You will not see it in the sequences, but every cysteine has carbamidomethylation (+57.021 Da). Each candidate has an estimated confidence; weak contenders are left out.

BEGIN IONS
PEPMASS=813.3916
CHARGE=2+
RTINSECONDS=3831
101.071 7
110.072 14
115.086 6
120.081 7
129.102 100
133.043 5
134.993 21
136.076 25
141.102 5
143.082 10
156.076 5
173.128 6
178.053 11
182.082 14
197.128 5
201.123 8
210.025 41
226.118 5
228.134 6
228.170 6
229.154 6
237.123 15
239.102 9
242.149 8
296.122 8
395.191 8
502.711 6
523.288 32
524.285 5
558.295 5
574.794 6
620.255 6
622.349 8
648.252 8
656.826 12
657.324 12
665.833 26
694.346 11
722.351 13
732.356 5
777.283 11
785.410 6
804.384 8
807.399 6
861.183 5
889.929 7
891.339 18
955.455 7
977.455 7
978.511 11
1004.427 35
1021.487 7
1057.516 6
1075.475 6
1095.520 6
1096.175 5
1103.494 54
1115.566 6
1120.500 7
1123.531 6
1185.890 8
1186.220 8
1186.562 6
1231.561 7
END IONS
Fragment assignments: 1103.494 b10; 1004.427 b9; 523.288 y5; 665.833 b12 2+; 136.076 imm(Y); 891.339 b8; 182.082 y1; 110.072 imm(H); 722.351 y13 2+; 657.324 b12-NH3 2+; 656.826 b12-H2O 2+; 694.346 b13 2+; 777.283 b7; 978.511 y9; 239.102 y2; 804.384 precursor-H2O 2+; 395.191 y4; 622.349 y6; 296.122 y3; 648.252 b6; 101.071 imm(Q); 228.170 internal-VK; 620.255 a6; 1115.566 y10; 502.711 b9 2+; 228.134 internal-NL; 133.043 imm(C(cam)); 558.295 y10 2+
Likeliest peptide: [Gln->pyro-Glu]-QAPACHENLVKVGGY [99%]
Elemental formula: C71H108N20O22S
Mass error: +1.1 ppm
From protein: AP-2 complex subunit alpha-2 (AP2A2, O94973)
Protein positions: 487-501
Observed mass: 1624.769 Da
Order not shown by the fragments: Q1-A2, P3-C5

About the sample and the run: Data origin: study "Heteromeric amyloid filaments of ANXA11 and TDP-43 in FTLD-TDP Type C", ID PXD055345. Sample from Homo sapiens. Sample conditions: material: prefrontal cortex, sarkosyl-insoluble filament extract; clinical group: FTLD-TDP type C; extract: sarkosyl-insoluble, chymotrypsin digest; fraction: 3. Digestion enzyme: chymotrypsin. Fragmentation by HCD; spectra measured on Q Exactive Plus.